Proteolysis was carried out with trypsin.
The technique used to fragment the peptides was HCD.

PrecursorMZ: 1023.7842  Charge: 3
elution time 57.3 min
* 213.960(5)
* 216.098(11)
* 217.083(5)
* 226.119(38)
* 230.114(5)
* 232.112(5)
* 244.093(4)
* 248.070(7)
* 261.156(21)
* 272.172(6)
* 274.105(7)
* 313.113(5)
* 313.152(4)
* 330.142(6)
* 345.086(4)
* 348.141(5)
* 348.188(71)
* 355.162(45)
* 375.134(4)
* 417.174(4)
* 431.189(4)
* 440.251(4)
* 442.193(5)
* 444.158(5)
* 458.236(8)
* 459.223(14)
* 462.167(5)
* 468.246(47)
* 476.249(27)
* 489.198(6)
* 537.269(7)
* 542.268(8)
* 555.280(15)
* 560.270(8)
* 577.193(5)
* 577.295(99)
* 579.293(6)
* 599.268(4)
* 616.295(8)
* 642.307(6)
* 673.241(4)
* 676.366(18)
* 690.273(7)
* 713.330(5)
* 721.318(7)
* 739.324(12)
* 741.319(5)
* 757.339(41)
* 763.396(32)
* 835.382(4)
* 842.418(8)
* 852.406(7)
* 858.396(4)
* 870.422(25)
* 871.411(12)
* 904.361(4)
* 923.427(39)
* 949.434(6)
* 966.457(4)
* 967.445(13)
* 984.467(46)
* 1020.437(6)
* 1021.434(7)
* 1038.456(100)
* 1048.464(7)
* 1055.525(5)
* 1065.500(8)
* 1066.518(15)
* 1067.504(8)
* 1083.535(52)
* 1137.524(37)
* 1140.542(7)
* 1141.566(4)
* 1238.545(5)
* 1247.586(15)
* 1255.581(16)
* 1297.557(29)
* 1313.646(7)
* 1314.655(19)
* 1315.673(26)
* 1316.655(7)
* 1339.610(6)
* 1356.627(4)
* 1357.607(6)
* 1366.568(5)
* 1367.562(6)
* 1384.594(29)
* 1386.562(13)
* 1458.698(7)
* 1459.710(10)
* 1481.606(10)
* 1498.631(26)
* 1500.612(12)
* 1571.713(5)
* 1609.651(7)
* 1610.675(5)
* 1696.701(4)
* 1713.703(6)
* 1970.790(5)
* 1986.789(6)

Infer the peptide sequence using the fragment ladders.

The precursor ion (m/z 1023.7842, charge 3+) has a neutral mass of 3068.331 Da.

y series, C-terminal end first, starting from the mass of water plus a proton (19.018):
y2 261.156: +242.138 = a gap that could be E + L/I, or K + N
y3 348.188: +87.032 = S
y4 476.249: +128.061 = Q
y5 577.295: +101.046 = T
y6 676.366: +99.071 = V
y7 763.396: +87.030 = S
y8 923.427: +160.031 = C(+57.02)
y9 1038.456: +115.029 = D
y10 1137.524: +99.068 = V
y11 1297.557: +160.033 = C(+57.02)
y12 1384.594: +87.037 = S
y13 1498.631: +114.037 = N
From the end of the y ladder to the whole peptide (MH+): 1570.71 = a stretch of undetermined residues

b ladder as read from the N-terminus, with a proton (1.007) as the base:
b2 226.119: +225.112 = a gap that could be P + Q
b3 355.162: +129.043 = E
b4 468.246: +113.084 = L/I
b5 555.280: +87.034 = S
b6 642.307: +87.027 = S
b7 757.339: +115.032 = D
b8 870.422: +113.083 = L/I
b9 984.467: +114.045 = N
b10 1083.535: +99.068 = V
b12 1255.581: +172.046 = a gap that could be D + G
b13 1356.627: +101.046 = T
b15 1571.713: +215.086 = a gap that could be N + T, or Q + S

The steps fix [225.112 Da]ELSSDLNV[172.046 Da]T[215.086 Da]NSC(cam)VDC(cam)SVTQS[242.138 Da], where a mass stands for residues that they leave open. Any L could be I.

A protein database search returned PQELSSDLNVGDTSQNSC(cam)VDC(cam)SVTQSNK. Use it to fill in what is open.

225.112: PQ, 225.111 by calculation
172.046: GD, 172.048 by calculation
215.086: SQ, 215.091 by calculation
242.138: NK, 242.138 by calculation
The peptide's calculated mass is 3068.330 Da.

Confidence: 99%
Peak identities:
* 1038.46 = y9
* 577.30 = y5
* 348.19 = y3
* 1083.54 = b10
* 468.25 = b4
* 984.47 = b9
* 355.16 = b3
* 757.34 = b7
* 923.43 = y8
* 226.12 = b2
* 1137.52 = y10
* 763.40 = y7
* 1384.59 = y12
* 1297.56 = y11
* 476.25 = y4
* 1498.63 = y13
* 870.42 = b8
* 261.16 = y2
* 676.37 = y6
* 1255.58 = b12
* 555.28 = b5
* 459.22 = y4-NH3
* 967.45 = b9-NH3
* 739.32 = b7-H2O
* 216.10 = internal SQ
* 1481.61 = y13-NH3
* 458.24 = y4-H2O
* 560.27 = y5-NH3
* 852.41 = b8-H2O
* 1609.65 = y14-NH3
* 248.07 = internal SC(cam)
* 1021.43 = y9-NH3
* 537.27 = b5-H2O
* 274.11 = internal GDT
* 1367.56 = y12-NH3
* 642.31 = b6
* 1020.44 = y9-H2O
* 1339.61 = b13-NH3
* 330.14 = internal SQN
* 230.11 = y4-NH3^2
* 217.08 = internal DT
* 1571.71 = b15
* 462.17 = internal SC(cam)VD
* 1366.57 = y12-H2O
* 966.46 = b9-H2O
* 375.13 = internal C(cam)VD
* 440.25 = a4
* 417.17 = internal SQNS
* 1356.63 = b13
* 431.19 = internal TSQN
* 1696.70 = y15-NH3